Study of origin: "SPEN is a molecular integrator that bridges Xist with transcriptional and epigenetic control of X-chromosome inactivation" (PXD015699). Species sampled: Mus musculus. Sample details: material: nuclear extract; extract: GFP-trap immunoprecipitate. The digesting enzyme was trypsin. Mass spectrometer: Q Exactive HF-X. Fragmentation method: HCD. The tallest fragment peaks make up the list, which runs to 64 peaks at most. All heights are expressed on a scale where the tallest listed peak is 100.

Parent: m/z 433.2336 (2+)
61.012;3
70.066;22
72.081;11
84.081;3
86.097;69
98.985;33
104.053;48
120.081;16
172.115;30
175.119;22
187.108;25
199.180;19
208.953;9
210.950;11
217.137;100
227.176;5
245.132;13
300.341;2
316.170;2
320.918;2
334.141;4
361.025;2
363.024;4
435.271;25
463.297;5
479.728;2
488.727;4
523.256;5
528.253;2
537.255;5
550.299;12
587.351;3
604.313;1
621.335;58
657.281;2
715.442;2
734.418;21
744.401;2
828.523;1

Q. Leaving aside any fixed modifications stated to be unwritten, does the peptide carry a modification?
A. No modifications to list.

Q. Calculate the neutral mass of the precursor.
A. Using (m/z − 1.00728) × 2, the mass is 864.453 Da.

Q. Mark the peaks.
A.
- 175.119: y1+
- 435.271: y3+
- 550.299: y4+
- 621.335: y5+
- 734.418: y6+
- 245.132: b2+
- 316.170: b3+
- 604.313: y5-NH3+
- 217.137: a2+
- 334.141: int ADF
- 86.097: imm L/I
- 104.053: imm M
- 120.081: imm F

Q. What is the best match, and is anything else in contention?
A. MLADFLR
Chance of being right: 99%

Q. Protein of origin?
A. Regulation of nuclear pre-mRNA domain-containing protein 1A (Rprd1a, Q8VDS4), residues 243 to 249.

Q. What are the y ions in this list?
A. y1, y3, y4, y5 and y6.

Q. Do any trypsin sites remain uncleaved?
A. The peptide contains none.